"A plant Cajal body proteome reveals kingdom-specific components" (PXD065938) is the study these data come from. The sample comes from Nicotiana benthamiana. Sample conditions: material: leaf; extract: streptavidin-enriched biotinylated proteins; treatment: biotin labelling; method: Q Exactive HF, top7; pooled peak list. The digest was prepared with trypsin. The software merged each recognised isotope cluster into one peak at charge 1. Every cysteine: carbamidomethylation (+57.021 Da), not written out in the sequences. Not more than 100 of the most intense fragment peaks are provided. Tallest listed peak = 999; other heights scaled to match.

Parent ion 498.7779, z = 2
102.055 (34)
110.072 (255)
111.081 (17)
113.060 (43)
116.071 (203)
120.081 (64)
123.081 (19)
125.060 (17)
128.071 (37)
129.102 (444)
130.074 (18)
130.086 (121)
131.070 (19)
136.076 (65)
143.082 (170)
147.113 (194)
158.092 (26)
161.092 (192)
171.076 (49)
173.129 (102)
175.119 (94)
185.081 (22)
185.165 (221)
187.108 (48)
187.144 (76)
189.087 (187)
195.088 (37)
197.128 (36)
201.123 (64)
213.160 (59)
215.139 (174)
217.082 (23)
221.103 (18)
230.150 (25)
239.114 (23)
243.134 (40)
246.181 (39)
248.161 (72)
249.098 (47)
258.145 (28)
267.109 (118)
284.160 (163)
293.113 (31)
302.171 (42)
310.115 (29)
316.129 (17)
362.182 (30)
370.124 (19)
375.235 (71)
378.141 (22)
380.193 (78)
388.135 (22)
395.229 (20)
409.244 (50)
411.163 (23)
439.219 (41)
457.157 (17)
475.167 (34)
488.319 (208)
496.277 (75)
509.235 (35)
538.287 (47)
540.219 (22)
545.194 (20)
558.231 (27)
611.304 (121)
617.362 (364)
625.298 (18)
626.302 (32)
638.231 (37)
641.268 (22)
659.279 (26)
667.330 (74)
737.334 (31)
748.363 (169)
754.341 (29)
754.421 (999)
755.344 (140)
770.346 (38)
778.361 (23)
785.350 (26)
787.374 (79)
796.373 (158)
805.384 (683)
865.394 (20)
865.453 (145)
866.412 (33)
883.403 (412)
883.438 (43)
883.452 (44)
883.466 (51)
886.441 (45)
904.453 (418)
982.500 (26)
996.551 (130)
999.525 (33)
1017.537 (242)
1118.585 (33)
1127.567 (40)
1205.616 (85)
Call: IEHELSLR
Estimated confidence: 0.98
Alternatives: none close
Modified residues: none
Theoretical neutral mass: 995.5400 Da
Bonds covered: 6 of 7
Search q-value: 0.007
Precursor neutral mass: 995.541 Da
Residues whose order the peaks leave open: S6-L7
Peak identities:
E immonium	102.055
H immonium	110.072
y1-NH3	158.092
y1	175.119
a2	215.139
b2	243.134
b3-H2O	362.182
y3	375.235
b3	380.193
y4	488.319
b4	509.235
y5	617.362
y6	754.421
y7-H2O	865.453
y7	883.466
precursor	996.551